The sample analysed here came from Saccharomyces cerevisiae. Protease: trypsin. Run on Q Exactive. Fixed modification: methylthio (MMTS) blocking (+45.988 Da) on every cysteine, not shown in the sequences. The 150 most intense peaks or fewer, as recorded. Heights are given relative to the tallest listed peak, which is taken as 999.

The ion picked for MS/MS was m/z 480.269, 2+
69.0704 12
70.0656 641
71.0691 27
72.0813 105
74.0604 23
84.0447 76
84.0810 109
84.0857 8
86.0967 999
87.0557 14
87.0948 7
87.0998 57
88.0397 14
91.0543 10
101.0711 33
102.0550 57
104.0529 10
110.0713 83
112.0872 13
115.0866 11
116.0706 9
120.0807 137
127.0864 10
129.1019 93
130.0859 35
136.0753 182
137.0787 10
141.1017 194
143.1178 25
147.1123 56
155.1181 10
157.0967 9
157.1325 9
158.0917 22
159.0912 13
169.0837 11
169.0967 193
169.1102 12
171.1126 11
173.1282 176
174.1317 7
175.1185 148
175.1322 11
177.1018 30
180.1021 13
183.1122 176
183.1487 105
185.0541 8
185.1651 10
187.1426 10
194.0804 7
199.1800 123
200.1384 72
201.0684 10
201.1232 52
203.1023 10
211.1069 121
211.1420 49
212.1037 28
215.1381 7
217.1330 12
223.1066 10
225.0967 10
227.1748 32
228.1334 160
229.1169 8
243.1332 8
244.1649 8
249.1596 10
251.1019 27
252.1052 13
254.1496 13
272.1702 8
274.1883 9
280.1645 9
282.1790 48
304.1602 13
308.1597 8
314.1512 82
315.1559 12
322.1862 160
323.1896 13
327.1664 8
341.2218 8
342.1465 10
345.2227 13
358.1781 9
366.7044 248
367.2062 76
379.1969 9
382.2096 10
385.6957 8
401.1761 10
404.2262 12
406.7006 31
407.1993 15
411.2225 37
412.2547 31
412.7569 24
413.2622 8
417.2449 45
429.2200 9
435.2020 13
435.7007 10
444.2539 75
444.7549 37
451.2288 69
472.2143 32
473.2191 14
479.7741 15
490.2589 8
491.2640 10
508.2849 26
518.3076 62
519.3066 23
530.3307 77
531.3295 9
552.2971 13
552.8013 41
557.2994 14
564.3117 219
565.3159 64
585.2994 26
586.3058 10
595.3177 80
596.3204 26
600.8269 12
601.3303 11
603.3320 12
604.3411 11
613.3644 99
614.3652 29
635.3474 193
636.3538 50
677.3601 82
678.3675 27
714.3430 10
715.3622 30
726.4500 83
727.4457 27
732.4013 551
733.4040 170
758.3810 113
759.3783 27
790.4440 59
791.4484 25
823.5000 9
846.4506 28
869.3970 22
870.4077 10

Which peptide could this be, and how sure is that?
LNPALEFR
Posterior probability: 0.99
Alternative assignments: nothing close

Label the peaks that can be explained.
70.0656 Imm-P, 71.0691 Imm-P isotope, 84.0447 Imm-E-H2O, 86.0967 Imm-L/I, 87.0557 Imm-N, 87.0998 Imm-L/I isotope, 102.0550 Imm-E, 112.0872 Imm-R-NH3, 120.0807 Imm-F, 141.1017 internal PA-CO, 158.0917 y(1)-NH3, 169.0967 internal PA, 175.1185 y(1), 200.1384 a(2), 211.1069 b(2)-NH3, 212.1037 internal NP, 215.1381 internal LE-CO, 228.1334 b(2), 243.1332 internal LE, 282.1790 internal PAL, 308.1597 b(3)-NH3, 322.1862 y(2), 323.1896 y(2) isotope, 366.7044 y(6)²⁺, 367.2062 y(6)²⁺ isotope, 379.1969 b(4)-NH3, 411.2225 internal PALE, 451.2288 y(3), 564.3117 y(4), 565.3159 y(4) isotope, 635.3474 y(5), 636.3538 y(5) isotope, 732.4013 y(6), 733.4040 y(6) isotope, 846.4506 y(7)

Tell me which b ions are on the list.
b2.